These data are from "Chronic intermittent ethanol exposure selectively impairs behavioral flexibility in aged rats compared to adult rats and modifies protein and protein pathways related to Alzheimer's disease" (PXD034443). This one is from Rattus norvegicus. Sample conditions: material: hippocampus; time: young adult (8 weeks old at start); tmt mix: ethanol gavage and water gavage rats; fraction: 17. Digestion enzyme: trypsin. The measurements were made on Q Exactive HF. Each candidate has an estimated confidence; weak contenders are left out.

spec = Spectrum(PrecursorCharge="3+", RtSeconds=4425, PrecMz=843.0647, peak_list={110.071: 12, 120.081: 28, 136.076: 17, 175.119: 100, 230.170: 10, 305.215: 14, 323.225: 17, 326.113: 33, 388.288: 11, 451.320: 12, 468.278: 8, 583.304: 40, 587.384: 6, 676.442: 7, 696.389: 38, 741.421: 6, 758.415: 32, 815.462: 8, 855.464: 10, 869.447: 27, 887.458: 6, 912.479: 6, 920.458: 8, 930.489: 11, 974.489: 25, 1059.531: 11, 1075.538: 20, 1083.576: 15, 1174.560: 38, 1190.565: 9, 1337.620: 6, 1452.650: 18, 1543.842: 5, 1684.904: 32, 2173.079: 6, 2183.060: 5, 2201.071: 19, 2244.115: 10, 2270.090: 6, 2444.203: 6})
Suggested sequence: [TMTpro]-YDLFSEDYDTSEK[TMTpro]C[Trioxidation]R
Match probability: 90%
Modified residues: a TMTpro tag on the N-terminus, a TMTpro tag on K13 and trioxidation on C14
Bonds covered: 13 of 14
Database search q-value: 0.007
Organism: Rattus norvegicus
Precursor neutral mass: 2526.172 Da
Residues the ladder does not order: F4-S5
Matched peaks: 120.081: immonium F; 136.076: immonium Y; 175.119: y1; 305.215: tag ion; 326.113: y2; 468.278: b1; 583.304: b2; 696.389: b3; 758.415: y3; 869.447: y4-H2O; 887.458: y4; 912.479: b5-H2O; 930.489: b5; 974.489: y5; 1059.531: b6; 1075.538: y6; 1174.560: b7; 1190.565: y7; 1337.620: b8; 1452.650: b9